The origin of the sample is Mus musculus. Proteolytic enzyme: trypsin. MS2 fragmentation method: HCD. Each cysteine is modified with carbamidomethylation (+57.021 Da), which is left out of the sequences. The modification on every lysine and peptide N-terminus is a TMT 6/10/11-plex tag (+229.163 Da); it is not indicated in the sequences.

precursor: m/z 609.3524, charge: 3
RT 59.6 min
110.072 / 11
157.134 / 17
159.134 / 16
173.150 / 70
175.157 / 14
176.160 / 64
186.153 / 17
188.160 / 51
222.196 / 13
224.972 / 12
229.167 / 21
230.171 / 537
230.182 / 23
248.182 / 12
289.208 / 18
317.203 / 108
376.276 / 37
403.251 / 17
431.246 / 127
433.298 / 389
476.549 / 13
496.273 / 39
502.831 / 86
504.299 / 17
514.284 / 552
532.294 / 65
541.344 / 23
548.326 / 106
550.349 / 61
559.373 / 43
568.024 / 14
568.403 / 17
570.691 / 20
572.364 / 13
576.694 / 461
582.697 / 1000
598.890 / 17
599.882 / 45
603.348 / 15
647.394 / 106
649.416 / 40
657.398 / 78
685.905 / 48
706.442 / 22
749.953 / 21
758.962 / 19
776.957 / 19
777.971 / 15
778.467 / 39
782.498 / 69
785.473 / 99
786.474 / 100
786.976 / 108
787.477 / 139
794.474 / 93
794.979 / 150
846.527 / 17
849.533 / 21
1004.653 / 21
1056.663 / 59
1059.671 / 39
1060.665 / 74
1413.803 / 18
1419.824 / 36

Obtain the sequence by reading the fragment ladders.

Taking the precursor at m/z 609.3524 with its charge of 3+, we get a neutral mass of 1825.035 Da.

Here is the y series, read from the C-terminus and starting from water plus a proton (19.018):
y1 376.276: +357.258 = K(+229.16)
y2 433.298: +57.022 = G
y3 548.326: +115.028 = D
y4 647.394: +99.068 = V
y5 1004.653: +357.259 = K(+229.16)
From the final y ion to the full peptide (MH+): 821.39 = unidentified residues

Beginning at a proton (1.007), read the b ions from the N-terminus:
b1 317.203: +316.196 = S with the terminal +229.16
b2 431.246: +114.043 = N

From b 431.246, y 1004.653 and the neutral mass: 391.15 = unidentified residues

These singly charged ions give only part of the sequence: SN[gap 391.15]KVDGK.

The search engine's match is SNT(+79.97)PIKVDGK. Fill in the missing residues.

391.15 Da is T(+79.97)PI, whose residues add up to 391.151.
Its calculated mass is 1825.032 Da, and the precursor gives 1825.035.

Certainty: high, 99%
Explained peaks:
b3-H3PO4: 514.284
cleaved tag: 230.171
p-H3PO4+++: 576.694
y2: 433.298
b2: 431.246
b1: 317.203
y3: 548.326
y4: 647.394
y5++: 502.831
int. PIKVD: 782.498
y6++: 559.373
y8-H3PO4++: 649.416
y1: 376.276
b6-H3PO4++: 541.344
y9-H3PO4++: 706.442
y5: 1004.653
a1: 289.208
y7-H2O++: 598.890
int. PIK: 568.403
a2: 403.251
p-H2O+++: 603.348
int. KVD: 572.364